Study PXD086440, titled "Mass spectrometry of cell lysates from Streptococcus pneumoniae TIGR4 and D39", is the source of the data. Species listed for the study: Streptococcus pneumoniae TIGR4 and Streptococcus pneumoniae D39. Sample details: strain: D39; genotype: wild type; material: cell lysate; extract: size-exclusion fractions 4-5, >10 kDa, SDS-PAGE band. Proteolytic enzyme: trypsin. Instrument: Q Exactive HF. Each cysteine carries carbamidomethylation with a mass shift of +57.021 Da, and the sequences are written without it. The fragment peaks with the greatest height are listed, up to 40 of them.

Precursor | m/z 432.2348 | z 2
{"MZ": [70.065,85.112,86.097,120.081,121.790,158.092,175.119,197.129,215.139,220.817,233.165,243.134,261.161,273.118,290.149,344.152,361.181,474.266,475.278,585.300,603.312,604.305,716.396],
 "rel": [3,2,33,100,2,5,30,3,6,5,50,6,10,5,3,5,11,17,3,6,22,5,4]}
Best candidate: FLEIADR (firm)
Molecular formula: C39H62N10O12 | Precursor error: +0.2 ppm | Share of listed intensity explained: 93% | Bonds covered: 6 of 6 | Source protein: Dipeptidase PepV (pepV, A0A0H2ZMN4) | Protein's organism: Streptococcus pneumoniae | Neutral mass: 862.455 Da | Order taken from the database: none
Peak identities: immonium F (120.081), a2 (233.165), immonium L/I (86.097), y1 (175.119), y5 (603.312), y4 (474.266), y3 (361.181), b2 (261.161), LE internal (243.134), LE-CO internal (215.139), y5-H2O (585.300), y2-NH3 (273.118), y3-NH3 (344.152), y1-NH3 (158.092), y6 (716.396), y2 (290.149)